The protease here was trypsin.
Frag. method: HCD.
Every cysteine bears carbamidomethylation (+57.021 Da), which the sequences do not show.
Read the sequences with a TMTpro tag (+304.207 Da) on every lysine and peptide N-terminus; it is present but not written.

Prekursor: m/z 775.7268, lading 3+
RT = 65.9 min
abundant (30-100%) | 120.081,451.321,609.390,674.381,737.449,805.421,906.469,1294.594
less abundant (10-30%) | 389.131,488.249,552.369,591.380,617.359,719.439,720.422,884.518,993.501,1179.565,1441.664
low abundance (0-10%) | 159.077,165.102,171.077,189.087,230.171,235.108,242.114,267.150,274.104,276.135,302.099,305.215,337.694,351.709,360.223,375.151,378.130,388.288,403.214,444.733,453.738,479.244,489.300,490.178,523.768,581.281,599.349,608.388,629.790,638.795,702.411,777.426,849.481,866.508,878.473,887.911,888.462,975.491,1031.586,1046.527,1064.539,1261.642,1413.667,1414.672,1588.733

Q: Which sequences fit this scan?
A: PSQGMTSADDFFQGTK
Certainty: 99%

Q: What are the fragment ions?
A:
- immonium F, 120.081
- int. SA, 159.077
- int. TS-H2O, 171.077
- int. TS, 189.087
- int. SAD, 274.104
- int. FQ, 276.135
- int. ADD, 302.099
- tag ion, 305.215
- y4-H2O++, 360.223
- int. TSAD, 375.151
- int. DDF, 378.130
- int. SADD, 389.131
- y1+, 451.321
- b2+, 489.300
- y2+, 552.369
- y3-H2O+, 591.380
- b3-H2O+, 599.349
- y3+, 609.390
- b3+, 617.359
- b4+, 674.381
- y4-H2O+, 719.439
- y4-NH3+, 720.422
- y4+, 737.449
- a5+, 777.426
- b5+, 805.421
- y5-H2O+, 866.508
- a6+, 878.473
- y5+, 884.518
- b6-H2O+, 888.462
- b6+, 906.469
- b7-H2O+, 975.491
- b7+, 993.501
- y6+, 1031.586
- b8-H2O+, 1046.527
- b8+, 1064.539
- b9+, 1179.565
- y8+, 1261.642
- b10+, 1294.594
- a11+, 1413.667
- a11+ M+1, 1414.672
- b11+, 1441.664
- b12+, 1588.733

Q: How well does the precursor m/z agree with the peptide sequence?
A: A theoretical m/z of 775.7274 puts the error at -0.8 ppm.

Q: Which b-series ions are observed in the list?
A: b2, b3, b4, b5, b6, b7, b8, b9, b10, b11 and b12.